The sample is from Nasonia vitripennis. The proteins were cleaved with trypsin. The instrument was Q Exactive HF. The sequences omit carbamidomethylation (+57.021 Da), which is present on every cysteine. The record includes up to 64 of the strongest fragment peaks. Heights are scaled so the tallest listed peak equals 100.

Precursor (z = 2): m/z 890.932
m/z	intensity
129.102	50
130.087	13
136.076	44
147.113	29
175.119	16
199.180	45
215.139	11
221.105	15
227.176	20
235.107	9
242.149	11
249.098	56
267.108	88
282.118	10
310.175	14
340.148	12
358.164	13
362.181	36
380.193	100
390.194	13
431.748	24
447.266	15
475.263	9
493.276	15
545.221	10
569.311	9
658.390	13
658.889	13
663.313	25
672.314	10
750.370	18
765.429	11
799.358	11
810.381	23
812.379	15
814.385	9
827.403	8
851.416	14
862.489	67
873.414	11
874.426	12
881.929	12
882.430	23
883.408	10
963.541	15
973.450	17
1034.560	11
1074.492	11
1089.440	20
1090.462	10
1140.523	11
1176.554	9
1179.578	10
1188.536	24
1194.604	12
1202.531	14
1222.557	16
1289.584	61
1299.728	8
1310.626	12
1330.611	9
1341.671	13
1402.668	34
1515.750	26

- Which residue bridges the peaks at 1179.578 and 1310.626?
  The spacing of 131.048 matches methionine (M), whose residue mass is 131.040.

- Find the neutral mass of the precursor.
  Using (m/z − 1.00728) × 2, the mass is 1779.849 Da.

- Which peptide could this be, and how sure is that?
  ELDIMEAKTPEDVYK (confidence 90%)

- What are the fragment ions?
  129.102 = y1-18 | 130.087 = y1-17 | 136.076 = Y immonium | 147.113 = y1 | 215.139 = a2 | 310.175 = y2 | 340.148 = b3-18 | 358.164 = b3 | 750.370 = y6 | 851.416 = y7 | 881.929 = parent-18(2+) | 882.430 = parent-17(2+) | 1179.578 = y10 | 1310.626 = y11

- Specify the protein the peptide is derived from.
  26S proteasome non-ATPase regulatory subunit 2 (100121377, A0A7M7GEY0), residues 319 to 333.

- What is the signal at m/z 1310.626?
  m/z 1310.626 is assigned as y11, that is, the last 11 residues (MEAKTPEDVYK), charge 1+.

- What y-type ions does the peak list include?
  y1, y2, y6, y7, y10 and y11.